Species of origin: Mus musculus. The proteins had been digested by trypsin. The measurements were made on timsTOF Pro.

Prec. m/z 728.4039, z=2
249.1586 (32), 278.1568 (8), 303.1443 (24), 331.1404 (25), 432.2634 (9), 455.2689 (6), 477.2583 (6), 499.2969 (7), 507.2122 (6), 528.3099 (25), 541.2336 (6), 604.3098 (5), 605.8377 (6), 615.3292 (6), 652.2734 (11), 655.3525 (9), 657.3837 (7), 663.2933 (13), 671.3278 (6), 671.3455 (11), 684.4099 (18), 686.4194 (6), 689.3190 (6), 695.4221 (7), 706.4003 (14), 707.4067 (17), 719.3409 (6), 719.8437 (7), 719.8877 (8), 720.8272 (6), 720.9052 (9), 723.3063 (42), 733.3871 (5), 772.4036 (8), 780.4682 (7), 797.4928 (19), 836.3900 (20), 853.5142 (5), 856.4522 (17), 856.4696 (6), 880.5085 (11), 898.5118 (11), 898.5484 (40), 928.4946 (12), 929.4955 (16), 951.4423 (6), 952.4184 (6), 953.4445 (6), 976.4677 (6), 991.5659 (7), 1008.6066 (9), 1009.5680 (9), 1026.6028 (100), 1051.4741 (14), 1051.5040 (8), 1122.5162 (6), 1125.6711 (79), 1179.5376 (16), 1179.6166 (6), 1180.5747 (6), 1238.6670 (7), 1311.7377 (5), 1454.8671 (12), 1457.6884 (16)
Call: [Carbamidomethyl]-SWVQTLRPVNAK (prob. 0.60)
Neutral mass: 1454.793 Da
Assignments: [(303.1443, "a2+"), (331.1404, "b2+"), (499.2969, "int(QTLR)"), (528.3099, "y5+"), (541.2336, "b4-NH3+"), (655.3525, "b11++"), (684.4099, "y6+"), (719.8877, "precursor-NH3++"), (772.4036, "b6+"), (780.4682, "y7-NH3+"), (797.4928, "y7+"), (898.5484, "y8+"), (928.4946, "b7+"), (1008.6066, "y9-H2O+"), (1009.5680, "y9-NH3+"), (1026.6028, "y9+"), (1125.6711, "y10+"), (1238.6670, "b10+"), (1311.7377, "y11+")]